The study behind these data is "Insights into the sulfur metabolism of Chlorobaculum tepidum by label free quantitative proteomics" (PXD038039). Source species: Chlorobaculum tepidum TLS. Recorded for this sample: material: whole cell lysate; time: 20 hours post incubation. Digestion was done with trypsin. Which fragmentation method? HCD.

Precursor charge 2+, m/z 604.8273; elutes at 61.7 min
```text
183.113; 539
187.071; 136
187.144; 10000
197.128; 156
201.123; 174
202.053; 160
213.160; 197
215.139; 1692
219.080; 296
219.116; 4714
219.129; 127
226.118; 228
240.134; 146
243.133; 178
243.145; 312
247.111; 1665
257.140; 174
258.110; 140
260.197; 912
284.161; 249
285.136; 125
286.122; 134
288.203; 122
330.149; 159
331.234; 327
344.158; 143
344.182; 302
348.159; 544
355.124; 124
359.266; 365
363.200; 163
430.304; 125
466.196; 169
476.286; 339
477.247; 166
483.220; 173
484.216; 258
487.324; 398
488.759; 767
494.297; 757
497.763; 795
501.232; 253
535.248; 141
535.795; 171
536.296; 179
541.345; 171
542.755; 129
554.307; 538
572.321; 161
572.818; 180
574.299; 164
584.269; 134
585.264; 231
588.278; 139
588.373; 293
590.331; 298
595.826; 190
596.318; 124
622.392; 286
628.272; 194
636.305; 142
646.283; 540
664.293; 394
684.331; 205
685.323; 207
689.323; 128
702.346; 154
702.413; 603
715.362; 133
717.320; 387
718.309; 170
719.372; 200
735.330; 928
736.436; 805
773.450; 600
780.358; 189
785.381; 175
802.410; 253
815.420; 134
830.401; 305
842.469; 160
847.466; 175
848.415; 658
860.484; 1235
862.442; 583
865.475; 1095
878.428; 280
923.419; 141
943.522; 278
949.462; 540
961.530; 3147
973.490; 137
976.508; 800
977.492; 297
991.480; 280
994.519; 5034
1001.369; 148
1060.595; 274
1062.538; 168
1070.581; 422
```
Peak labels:
260.197  y2
331.234  y3
494.297  y4
622.392  y5
736.436  y6
865.475  y7
994.519  y8
497.763  y8(2+)
554.307  y9(2+)
215.139  b2
344.182  b3
715.362  b6
878.428  b7
949.462  b8
1062.538  b9
476.286  y4-18
847.466  y7-18
976.508  y8-18
977.492  y8-17
488.759  y8-18(2+)
197.128  b2-18
187.144  a2
595.826  parent-18(2+)
596.318  parent-17(2+)
243.133  internal IE
243.145  internal NK
363.200  internal KYA
477.247  internal NKYA
501.232  internal EENK
535.248  internal ENKY
Suggested sequence: TIEENKYAIK, 99%
Monoisotopic mass: 1207.6449 Da
Bond coverage: 9 of 9
Cleavage: one end was not made by the enzyme
Order taken from the database: none